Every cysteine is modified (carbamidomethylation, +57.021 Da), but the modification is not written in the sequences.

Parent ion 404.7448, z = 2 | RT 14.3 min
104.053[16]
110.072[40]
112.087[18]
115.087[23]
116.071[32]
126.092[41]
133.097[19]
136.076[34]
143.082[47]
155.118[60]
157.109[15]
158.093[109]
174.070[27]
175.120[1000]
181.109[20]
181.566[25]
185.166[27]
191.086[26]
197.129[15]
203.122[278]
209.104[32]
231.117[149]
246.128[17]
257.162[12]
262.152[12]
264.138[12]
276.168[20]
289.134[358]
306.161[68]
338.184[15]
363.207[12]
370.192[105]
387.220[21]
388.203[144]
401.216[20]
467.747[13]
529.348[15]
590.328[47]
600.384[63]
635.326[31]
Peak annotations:
175.12: y(1) +R
529.35: y(4) +IQI
600.38: y(5) +A
209.10: b(2) +AH
157.11: y(1)-H2O
158.09: y(1)-NH3
181.11: a(2)
110.07: Imm-H
112.09: Imm-R-NH3
Sequence: AHAIQIR, 75% / another sequence or form, 25%
Measured neutral mass: 807.475 Da

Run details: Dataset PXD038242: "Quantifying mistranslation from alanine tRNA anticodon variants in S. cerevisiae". Biological source: Saccharomyces cerevisiae. Sample conditions: material: cells; medium: medium lacking leucine and uracil. Protease for the digest: trypsin. The instrument was Orbitrap Eclipse, and the fragmentation method was HCD.